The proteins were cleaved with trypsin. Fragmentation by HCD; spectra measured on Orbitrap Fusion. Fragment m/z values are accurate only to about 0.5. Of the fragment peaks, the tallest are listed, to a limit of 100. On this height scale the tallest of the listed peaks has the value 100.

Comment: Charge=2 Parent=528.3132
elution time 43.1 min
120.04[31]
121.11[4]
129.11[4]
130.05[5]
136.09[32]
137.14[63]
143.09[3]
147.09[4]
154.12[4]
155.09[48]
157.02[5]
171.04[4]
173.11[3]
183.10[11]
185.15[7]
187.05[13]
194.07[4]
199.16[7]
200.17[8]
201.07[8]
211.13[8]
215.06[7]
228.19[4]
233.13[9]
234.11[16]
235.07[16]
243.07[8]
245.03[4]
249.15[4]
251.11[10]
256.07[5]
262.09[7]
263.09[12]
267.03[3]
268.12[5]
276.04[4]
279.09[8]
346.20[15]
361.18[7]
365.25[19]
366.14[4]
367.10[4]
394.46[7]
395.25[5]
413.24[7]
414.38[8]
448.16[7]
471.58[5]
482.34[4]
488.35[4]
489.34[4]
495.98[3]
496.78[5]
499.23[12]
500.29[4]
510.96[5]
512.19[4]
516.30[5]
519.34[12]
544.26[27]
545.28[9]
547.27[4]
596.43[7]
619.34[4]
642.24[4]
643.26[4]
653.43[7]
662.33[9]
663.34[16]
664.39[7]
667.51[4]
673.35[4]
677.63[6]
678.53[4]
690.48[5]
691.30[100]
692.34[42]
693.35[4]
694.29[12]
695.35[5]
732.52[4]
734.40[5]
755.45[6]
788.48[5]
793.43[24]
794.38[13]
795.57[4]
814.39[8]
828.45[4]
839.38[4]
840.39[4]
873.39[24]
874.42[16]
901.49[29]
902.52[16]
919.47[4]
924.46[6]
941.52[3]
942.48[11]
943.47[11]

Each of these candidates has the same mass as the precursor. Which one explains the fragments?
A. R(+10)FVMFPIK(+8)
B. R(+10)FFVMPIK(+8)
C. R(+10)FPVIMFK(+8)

It's A: R(+10)FVMFPIK(+8). b and y ions matched: 12 for A, 10 for B and 3 for C.

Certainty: confident
Fragment assignments:
- 120.04: immonium F
- 137.14: y1-18
- 155.09: y1
- 251.11: y2-17
- 268.12: y2
- 346.20: b5^2+
- 365.25: y3
- 366.14: y3 iso1
- 413.24: b3
- 519.34: p-18^2+
- 544.26: b4
- 545.28: b4 iso1
- 663.34: a5
- 673.35: b5-18
- 691.30: b5
- 692.34: b5 iso1
- 788.48: b6
- 901.49: b7
- 902.52: b7 iso1